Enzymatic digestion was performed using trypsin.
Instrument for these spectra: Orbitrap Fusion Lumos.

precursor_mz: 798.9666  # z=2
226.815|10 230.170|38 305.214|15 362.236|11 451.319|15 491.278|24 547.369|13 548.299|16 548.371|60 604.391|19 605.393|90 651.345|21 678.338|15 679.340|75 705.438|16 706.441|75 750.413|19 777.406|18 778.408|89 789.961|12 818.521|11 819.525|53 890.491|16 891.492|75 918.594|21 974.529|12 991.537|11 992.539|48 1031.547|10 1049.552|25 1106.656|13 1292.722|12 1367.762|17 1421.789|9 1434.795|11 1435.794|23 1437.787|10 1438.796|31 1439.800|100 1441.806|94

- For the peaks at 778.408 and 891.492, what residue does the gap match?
  Spacing 113.084 -> leucine or isoleucine (L/I), residue mass 113.084.

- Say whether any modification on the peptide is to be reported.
  Yes. What should be reported: a TMTpro tag on the N-terminus and a TMTpro tag on K10.

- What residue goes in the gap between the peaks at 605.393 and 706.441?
  The spacing comes out at 101.048. That corresponds to threonine (T), residue mass 101.048.

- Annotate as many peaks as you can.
  y1 451.319
y2 548.371
y3 605.393
y4 706.441
y5 819.525
y6 918.594
y8 1106.656
b1 362.236
b2 491.278
b3 548.299
b4 679.340
b5 778.408
b6 891.492
b7 992.539
b8 1049.552
b7-18 974.529
b8-18 1031.547
a4 651.345
a5 750.413
p-18^2+ 789.961
cleaved tag 305.214

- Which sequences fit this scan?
  (+304.21)-GEGMVLTGPK(+304.21)
Assignment confidence: 0.99
Alternative assignments: -

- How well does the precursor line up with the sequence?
  We calculate m/z 798.9674, so the error is -1.0 ppm.

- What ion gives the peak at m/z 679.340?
  m/z 679.340 is labelled b4, which refers to the first 4 residues (GEGM), charge 1+.

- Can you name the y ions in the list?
  y1, y2, y3, y4, y5, y6 and y8.

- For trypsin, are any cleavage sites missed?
  Count: 0.